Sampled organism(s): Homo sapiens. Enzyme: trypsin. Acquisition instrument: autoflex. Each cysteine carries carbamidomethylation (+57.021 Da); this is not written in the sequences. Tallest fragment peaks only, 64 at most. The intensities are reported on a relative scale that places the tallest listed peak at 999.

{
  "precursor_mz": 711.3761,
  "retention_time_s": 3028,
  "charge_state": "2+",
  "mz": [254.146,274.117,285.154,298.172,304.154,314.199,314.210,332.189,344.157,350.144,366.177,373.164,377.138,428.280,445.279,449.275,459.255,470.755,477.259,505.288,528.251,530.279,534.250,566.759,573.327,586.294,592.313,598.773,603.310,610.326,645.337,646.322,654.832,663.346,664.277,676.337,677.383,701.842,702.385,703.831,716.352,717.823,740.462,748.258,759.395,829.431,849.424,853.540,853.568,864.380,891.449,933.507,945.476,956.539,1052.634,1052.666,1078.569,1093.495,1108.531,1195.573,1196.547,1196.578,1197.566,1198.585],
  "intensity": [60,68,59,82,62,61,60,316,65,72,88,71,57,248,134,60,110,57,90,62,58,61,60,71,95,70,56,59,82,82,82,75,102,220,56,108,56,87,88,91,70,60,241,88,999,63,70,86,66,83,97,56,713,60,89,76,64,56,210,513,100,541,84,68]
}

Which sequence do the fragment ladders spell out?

With m/z 711.3761 and charge 2+, the precursor has a neutral mass of 1420.738 Da.

From a start of water plus a proton (19.018), the y ions read from the C-terminal end:
y? 332.189: +313.171 = a gap that this step does not resolve
y? 445.279: +113.090 = L/I
y? 573.327: +128.048 = Q
y? 702.385: +129.058 = E
y? 759.395: +57.010 = G
y? 945.476: +186.081 = W
y? 1108.531: +163.055 = Y
y? 1195.573: +87.042 = S
The whole peptide (MH+) lies 226.17 above the last y ion, matching a gap consistent with L/I + L/I

b ladder (N-terminus first), start = proton (1.007):
b? 314.210: +313.203 = a gap that this step does not resolve
b? 663.346: +349.136 = a gap, perhaps W + Y
b? 849.424: +186.078 = a gap, perhaps W, or A + D, or E + G

Sequence with mass gaps: <gap 226.17>SYWGEQL<gap 313.171>. L = Leu or Ile.

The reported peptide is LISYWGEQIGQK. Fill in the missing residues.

- LI: calculated 226.168, observed 226.17
- GQK: calculated 313.175, observed 313.171
The peptide's calculated mass is 1420.735 Da.

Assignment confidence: high
Annotated peaks:
314.210,b3
332.189,y3
445.279,y4
459.255,b4-H2O
573.327,y5
645.337,b5-H2O
646.322,y11-NH3^2+
654.832,y11^2+
663.346,b5
702.385,y6
759.395,y7
849.424,b7
945.476,y8
1108.531,y9
1195.573,y10
1196.578,y10 13C